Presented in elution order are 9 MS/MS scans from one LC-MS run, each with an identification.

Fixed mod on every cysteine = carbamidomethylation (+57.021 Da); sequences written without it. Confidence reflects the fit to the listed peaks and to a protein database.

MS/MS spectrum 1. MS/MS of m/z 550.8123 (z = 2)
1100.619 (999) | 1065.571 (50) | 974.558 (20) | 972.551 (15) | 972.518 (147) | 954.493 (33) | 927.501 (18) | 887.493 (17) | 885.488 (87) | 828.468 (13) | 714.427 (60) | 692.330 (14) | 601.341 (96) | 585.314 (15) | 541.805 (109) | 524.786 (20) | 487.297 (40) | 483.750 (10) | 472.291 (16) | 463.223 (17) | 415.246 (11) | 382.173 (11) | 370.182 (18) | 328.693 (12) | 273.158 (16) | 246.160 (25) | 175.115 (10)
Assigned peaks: y2+ at 246.160; y4+ at 487.297; y5+ at 601.341; y6+ at 714.427; y7+ at 828.468; y8+ at 885.488; y9+ at 972.518; b3+ at 273.158; precursor-H2O++ at 541.805; precursor+ at 1100.619
Matches:
1. KSGNLNQLAR | 99%
Modified residues: none | Bond coverage: 7 of 9

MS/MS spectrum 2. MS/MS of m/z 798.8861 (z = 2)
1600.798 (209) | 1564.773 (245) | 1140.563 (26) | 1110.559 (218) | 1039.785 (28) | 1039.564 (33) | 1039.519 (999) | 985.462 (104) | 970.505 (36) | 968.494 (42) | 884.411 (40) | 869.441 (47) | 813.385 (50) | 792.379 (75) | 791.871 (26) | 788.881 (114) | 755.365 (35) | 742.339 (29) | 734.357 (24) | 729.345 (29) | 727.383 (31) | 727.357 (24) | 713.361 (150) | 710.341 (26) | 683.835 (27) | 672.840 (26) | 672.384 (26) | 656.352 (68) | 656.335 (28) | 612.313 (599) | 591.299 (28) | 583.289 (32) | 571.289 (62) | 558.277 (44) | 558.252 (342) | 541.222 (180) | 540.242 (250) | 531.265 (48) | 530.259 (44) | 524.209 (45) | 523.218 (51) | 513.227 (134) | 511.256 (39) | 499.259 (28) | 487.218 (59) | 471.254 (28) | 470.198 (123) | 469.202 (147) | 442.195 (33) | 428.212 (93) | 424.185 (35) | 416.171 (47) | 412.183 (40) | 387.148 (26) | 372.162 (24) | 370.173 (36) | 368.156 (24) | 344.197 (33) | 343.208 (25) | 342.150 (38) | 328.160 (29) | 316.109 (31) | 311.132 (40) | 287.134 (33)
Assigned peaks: y6+ at 612.313; y7+ at 713.361; y11+ at 1039.519; y12+ at 1110.559; y13++ at 591.299; y15++ at 683.835; y16++ at 734.357; b4+ at 416.171; b5+ at 487.218; b6+ at 558.252; b8+ at 742.339; b9+ at 813.385; b10+ at 884.411; b11+ at 985.462; y11-H2O++ at 511.256; b5-H2O+ at 469.202; b6-H2O+ at 540.242; b6-NH3+ at 541.222; a6+ at 530.259; TAN internal at 287.134; ANAA internal at 328.160; PSAAT internal at 428.212
Matches:
1. ETANAAPSAATPPADGR | 99%
Modified residues: none | Bond coverage: 9 of 16

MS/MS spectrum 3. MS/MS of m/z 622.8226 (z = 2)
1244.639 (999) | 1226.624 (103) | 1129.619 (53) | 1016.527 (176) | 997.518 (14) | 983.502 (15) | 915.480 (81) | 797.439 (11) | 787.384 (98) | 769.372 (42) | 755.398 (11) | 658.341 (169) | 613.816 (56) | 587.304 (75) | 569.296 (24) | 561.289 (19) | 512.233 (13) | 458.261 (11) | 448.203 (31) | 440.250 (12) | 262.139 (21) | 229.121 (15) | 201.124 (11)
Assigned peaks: y2+ at 262.139; y4+ at 448.203; y5+ at 561.289; y6+ at 658.341; y7+ at 787.384; y8+ at 915.480; y9+ at 1016.527; y10+ at 1129.619; b2+ at 229.121; b4+ at 458.261; b5+ at 587.304; b7+ at 797.439; b9+ at 983.502; y7-H2O+ at 769.372; b4-H2O+ at 440.250; b5-H2O+ at 569.296; a2+ at 201.124; precursor-H2O++ at 613.816; precursor+ at 1244.639; PLGED internal at 512.233
Matches:
1. DLTKEPLGEDK | 99%
Modified residues: none | Bond coverage: 8 of 10

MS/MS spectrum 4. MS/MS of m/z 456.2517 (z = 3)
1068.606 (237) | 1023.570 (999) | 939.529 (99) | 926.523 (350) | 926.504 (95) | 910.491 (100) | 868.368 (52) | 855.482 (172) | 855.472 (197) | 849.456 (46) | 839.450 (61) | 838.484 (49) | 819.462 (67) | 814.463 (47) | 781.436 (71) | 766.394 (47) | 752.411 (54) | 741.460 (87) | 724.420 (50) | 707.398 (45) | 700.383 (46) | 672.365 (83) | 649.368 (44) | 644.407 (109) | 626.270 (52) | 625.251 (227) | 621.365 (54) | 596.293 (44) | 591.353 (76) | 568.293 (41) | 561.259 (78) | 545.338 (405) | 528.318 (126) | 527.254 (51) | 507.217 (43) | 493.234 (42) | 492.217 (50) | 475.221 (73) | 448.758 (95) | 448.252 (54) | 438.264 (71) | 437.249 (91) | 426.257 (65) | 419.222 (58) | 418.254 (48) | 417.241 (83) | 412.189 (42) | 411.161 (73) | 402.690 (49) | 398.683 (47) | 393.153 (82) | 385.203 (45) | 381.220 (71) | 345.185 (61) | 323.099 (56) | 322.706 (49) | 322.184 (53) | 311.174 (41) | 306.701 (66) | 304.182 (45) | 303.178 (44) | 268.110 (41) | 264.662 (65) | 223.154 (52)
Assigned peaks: y5++ at 306.701; y8+ at 855.482; y9+ at 926.523; y10+ at 1023.570; y6-NH3+ at 724.420; y7-NH3+ at 781.436
Matches:
1. TEIPAGGEAPIRR | 90%
Modified residues: none | Bond coverage: 4 of 12

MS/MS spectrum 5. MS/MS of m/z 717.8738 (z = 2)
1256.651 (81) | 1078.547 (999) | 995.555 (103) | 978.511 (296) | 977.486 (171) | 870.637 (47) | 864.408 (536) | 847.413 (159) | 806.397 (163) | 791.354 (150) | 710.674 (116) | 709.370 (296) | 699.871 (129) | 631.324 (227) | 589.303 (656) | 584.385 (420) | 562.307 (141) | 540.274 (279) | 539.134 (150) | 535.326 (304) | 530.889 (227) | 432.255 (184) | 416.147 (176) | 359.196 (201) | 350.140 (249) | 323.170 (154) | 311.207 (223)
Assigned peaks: y3+ at 432.255; y7+ at 864.408; y8+ at 977.486; y9+ at 1078.547; y10++ at 589.303; y11-NH3++ at 631.324
Matches:
1. GVTVTISTDEKER | 90%
Modified residues: none | Bond coverage: 5 of 12

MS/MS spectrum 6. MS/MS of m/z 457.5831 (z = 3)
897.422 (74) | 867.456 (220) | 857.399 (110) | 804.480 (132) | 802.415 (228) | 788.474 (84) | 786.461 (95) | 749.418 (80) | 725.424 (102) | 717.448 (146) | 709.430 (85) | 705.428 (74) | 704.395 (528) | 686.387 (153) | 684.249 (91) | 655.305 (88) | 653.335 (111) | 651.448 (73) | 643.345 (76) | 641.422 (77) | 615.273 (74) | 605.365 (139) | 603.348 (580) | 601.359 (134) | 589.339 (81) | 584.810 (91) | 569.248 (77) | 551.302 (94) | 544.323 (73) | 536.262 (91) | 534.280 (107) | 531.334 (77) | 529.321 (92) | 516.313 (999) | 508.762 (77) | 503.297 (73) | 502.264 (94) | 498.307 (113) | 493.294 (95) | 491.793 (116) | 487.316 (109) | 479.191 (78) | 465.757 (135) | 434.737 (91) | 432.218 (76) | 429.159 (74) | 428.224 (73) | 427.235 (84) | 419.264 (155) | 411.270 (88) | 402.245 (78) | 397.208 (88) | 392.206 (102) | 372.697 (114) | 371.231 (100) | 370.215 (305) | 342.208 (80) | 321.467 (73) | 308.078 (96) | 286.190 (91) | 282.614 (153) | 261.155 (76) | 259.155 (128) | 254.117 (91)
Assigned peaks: y4+ at 419.264; y5+ at 516.313; y6+ at 603.348; y7+ at 704.395; y8+ at 867.456; y5-H2O+ at 498.307; y7-H2O+ at 686.387; y10-H2O++ at 534.280; y11-H2O++ at 584.810
Matches:
1. AITAFYTSPSGKK | 90%
Modified residues: none | Bond coverage: 5 of 12

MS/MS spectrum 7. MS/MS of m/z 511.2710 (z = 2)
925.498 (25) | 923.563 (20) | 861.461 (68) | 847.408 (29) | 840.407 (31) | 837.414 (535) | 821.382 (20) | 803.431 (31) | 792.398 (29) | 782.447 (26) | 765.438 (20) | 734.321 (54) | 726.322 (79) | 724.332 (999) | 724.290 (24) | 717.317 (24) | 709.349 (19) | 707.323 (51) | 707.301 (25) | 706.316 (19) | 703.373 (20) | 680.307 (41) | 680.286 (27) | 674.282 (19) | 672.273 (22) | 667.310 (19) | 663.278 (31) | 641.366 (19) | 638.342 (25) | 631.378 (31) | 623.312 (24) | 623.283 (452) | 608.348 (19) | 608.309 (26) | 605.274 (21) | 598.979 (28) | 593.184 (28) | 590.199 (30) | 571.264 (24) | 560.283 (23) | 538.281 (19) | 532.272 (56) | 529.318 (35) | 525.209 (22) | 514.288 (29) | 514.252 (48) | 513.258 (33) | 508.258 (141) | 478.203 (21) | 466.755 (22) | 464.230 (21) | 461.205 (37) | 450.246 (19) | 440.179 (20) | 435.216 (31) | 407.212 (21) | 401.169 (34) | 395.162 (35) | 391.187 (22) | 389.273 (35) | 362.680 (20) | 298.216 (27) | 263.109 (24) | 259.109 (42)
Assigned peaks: y3+ at 407.212; y4+ at 508.258; y5+ at 623.283; y6+ at 724.332; y7+ at 837.414; b3+ at 298.216; b5+ at 514.288; y5-H2O+ at 605.274; y6-H2O+ at 706.316; y6-NH3+ at 707.301; y8-H2O++ at 466.755
Matches:
1. ALITDTTMR | 99%
Modified residues: none | Bond coverage: 5 of 8

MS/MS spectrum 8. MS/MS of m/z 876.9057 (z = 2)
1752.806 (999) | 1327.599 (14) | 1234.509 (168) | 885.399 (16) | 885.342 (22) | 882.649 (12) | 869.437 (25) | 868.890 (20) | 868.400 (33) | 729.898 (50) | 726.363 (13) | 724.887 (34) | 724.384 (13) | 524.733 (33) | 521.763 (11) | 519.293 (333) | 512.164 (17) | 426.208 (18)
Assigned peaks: y5+ at 519.293; y12+ at 1327.599; b4+ at 426.208; b8+ at 885.399; b9++ at 524.733; b11+ at 1234.509; precursor-NH3++ at 868.400; precursor+ at 1752.806
Matches:
1. RPGDVAECYADPGFAK | 90%
Modified residues: only the fixed ones | Bond coverage: 4 of 15

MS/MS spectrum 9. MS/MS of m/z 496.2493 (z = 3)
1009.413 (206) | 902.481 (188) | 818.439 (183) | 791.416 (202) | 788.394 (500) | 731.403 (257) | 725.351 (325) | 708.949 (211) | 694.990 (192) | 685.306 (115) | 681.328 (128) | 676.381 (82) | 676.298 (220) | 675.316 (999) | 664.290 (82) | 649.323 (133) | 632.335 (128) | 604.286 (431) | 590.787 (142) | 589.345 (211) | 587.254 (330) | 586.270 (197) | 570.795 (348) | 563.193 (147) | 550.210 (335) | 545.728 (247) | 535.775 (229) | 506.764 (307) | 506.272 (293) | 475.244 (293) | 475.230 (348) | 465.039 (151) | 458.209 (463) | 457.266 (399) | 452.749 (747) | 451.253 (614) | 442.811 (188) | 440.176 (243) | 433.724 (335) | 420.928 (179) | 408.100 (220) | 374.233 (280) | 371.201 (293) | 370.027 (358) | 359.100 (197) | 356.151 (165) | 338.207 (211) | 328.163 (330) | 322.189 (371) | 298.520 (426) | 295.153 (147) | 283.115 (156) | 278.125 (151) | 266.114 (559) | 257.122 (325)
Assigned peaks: y3+ at 475.244; y4+ at 604.286; y5+ at 675.316; y6+ at 788.394; y7++ at 451.253; y2-NH3+ at 295.153; y3-NH3+ at 458.209; y4-H2O+ at 586.270; y4-NH3+ at 587.254; y8-H2O++ at 506.272; y8-NH3++ at 506.764; y9-NH3++ at 570.795; b4-H2O+ at 440.176; b6-H2O+ at 681.328; AQQ internal at 328.163
Matches:
1. EEAQQLLAEYHR | 90%
Modified residues: none | Bond coverage: 5 of 11

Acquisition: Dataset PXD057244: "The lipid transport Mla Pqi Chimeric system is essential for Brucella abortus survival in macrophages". The sample originates from Brucella abortus. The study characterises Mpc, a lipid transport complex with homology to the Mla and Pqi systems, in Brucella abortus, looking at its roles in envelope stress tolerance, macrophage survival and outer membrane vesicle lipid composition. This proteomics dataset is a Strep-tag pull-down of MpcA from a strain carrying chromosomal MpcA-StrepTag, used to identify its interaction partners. Experimental condition: material: cell lysate; extract: Strep-tag affinity pull-down of MpcA (MagStrep XT beads). The protein sample was treated with trypsin for digestion. The instrument used was timsTOF Pro.